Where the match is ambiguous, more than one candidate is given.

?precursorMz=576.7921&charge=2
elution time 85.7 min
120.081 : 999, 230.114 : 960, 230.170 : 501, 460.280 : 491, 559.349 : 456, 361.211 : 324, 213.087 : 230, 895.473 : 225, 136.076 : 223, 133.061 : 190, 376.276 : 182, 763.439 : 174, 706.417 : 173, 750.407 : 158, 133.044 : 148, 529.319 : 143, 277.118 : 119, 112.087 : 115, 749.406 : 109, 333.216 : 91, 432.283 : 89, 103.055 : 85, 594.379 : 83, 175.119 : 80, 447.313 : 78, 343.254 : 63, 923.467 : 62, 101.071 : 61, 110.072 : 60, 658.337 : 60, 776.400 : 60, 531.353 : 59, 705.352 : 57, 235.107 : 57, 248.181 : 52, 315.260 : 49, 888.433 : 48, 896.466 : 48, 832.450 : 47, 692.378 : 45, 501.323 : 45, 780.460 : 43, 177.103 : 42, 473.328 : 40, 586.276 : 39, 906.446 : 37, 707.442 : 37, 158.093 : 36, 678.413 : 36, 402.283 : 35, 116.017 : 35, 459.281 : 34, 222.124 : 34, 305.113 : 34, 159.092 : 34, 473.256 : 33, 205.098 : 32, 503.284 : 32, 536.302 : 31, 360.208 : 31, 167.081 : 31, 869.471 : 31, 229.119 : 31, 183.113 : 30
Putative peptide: [+229.1629]-MVVFGC[+57.0215]PN, 99%
Molecular formula: C48[13C]4H82N11[15N]O13S2
Calculated monoisotopic mass: 1151.5670 Da
Share of listed intensity explained: 65%
Backbone bonds with an ion: 7 of 7
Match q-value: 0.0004
Residues whose order the peaks leave open: none
Annotation:
120.081 : 999 Imm-F, 230.114 : 960 y2, 230.170 : 501 tag ion, 460.280 : 491 b2, 559.349 : 456 b3, 361.211 : 324 b1, 213.087 : 230 y2-NH3, 895.473 : 225 a6, 136.076 : 223 ?, 133.061 : 190 y1, 376.276 : 182 ?, 763.439 : 174 b5, 706.417 : 173 b4, 750.407 : 158 ?, 133.044 : 148 Imm-C(cam), 529.319 : 143 ?, 277.118 : 119 ?, 112.087 : 115 ?, 749.406 : 109 ?, 333.216 : 91 a1, 432.283 : 89 a2, 103.055 : 85 ?, 594.379 : 83 ?, 175.119 : 80 ?, 447.313 : 78 ?, 343.254 : 63 ?, 923.467 : 62 b6, 101.071 : 61 ?, 110.072 : 60 ?, 658.337 : 60 ?, 776.400 : 60 ?, 531.353 : 59 a3, 705.352 : 57 ?, 235.107 : 57 ?, 248.181 : 52 ?, 315.260 : 49 ?, 888.433 : 48 ?, 896.466 : 48 ?, 832.450 : 47 ?, 692.378 : 45 ?, 501.323 : 45 ?, 780.460 : 43 ?, 177.103 : 42 int FG-CO, 473.328 : 40 ?, 586.276 : 39 ?, 906.446 : 37 ?, 707.442 : 37 ?, 158.093 : 36 ?, 678.413 : 36 ?, 402.283 : 35 ?, 116.017 : 35 ?, 459.281 : 34 ?, 222.124 : 34 ?, 305.113 : 34 ?, 159.092 : 34 ?, 473.256 : 33 ?, 205.098 : 32 int FG, 503.284 : 32 ?, 536.302 : 31 ?, 360.208 : 31 ?, 167.081 : 31 ?, 869.471 : 31 ?, 229.119 : 31 ?, 183.113 : 30 ?

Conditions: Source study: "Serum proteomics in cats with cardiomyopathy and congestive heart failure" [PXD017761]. The specimen is from Felis catus. The study looks for serum protein biomarkers of feline primary cardiomyopathy with congestive heart failure. Serum from cats with cardiomyopathy and congestive heart failure, cats with asymptomatic cardiomyopathy and healthy cats was compared by TMT-based quantitative proteomics. Each run is a TMT sixplex pool of five samples plus a pooled internal standard. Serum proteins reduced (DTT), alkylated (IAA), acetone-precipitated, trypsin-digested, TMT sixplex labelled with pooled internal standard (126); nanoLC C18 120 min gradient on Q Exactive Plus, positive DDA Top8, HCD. Sample details: material: serum. The digestion used trypsin.